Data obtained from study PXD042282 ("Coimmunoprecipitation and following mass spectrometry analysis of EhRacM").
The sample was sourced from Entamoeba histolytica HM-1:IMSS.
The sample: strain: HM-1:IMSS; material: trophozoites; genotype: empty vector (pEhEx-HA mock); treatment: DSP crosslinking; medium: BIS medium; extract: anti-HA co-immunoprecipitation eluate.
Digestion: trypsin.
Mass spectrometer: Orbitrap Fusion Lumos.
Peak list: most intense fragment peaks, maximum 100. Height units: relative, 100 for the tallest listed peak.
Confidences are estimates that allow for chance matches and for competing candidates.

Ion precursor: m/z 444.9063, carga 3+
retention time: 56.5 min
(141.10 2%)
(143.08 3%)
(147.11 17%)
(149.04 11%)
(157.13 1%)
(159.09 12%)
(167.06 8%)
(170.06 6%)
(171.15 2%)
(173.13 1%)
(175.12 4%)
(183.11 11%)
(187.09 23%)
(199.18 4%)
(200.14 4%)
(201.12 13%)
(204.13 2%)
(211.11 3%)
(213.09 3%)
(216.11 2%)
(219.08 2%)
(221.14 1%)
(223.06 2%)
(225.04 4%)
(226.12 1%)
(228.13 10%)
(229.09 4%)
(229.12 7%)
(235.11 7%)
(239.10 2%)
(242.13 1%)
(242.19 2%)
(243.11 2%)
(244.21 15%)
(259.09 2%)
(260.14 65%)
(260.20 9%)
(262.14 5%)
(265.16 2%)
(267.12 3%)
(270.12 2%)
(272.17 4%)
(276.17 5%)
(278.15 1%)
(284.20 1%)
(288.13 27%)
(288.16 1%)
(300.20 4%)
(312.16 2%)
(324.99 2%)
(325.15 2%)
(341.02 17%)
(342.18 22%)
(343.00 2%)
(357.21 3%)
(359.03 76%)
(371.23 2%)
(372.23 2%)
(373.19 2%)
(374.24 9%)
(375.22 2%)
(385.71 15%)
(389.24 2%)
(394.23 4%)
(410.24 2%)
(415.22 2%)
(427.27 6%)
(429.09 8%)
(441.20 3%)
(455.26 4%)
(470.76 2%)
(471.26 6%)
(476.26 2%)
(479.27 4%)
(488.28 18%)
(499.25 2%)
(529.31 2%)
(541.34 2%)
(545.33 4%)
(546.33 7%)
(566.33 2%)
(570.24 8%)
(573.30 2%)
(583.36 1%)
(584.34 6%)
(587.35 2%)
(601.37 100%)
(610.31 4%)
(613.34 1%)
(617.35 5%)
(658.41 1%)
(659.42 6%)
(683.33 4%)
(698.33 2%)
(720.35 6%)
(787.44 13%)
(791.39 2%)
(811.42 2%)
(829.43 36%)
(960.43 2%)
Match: LDFKPDVEEIK (probable, 90%)
Mods: none
Chemical formula: C61H97N13O20
Monoisotopic mass: 1331.6973 Da
Precursor error: -0.2 ppm
Explained intensity: 14%
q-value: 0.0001
Protein: Cullin, putative (EHI_148160, C4LSY6)
Residues: 670-680
Neutral mass: 1331.697 Da
Fragment annotation: y_1 = 147.11; a_2 = 201.12; b_2-18 = 211.11; b_2 = 229.12; y_2-18 = 242.19; y_2 = 260.20; y_3-18 = 371.23; y_3 = 389.24; y_7^2+ = 415.22; y_8-17^2+ = 470.76; y_8^2+ = 479.27; y_10^2+ = 610.31; y_5 = 617.35; y_7-18 = 811.42; y_7 = 829.43
Probably mixed in: TWLNNLK (2+), giving b_2 = 288.13; y_3 = 374.24; y_4 = 488.28; y_5 = 601.37; y_6 = 787.44